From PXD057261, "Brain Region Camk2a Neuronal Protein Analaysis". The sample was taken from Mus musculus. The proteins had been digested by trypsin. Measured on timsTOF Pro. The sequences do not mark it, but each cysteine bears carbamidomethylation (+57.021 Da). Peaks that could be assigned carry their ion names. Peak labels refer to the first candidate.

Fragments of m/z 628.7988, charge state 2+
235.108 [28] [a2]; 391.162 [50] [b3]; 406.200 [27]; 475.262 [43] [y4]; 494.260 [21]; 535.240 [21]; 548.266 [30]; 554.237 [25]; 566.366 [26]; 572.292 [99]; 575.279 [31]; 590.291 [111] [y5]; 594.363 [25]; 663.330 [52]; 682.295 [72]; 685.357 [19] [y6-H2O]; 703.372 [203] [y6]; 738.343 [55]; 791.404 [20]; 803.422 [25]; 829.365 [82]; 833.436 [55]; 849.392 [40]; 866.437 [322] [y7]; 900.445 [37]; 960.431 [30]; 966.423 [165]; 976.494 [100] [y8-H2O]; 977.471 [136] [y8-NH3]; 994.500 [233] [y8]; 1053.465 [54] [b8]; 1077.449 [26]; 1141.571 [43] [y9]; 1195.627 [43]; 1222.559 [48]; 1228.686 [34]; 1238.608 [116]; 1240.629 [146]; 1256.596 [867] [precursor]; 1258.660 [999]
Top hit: DFQYIDRDGK
Confidence in the match: 99%
Modifications: none; Chemical formula: C55H81N15O19; Theoretical neutral mass: 1255.5833 Da; Precursor error: -0.2 ppm; Bonds covered: 7 of 9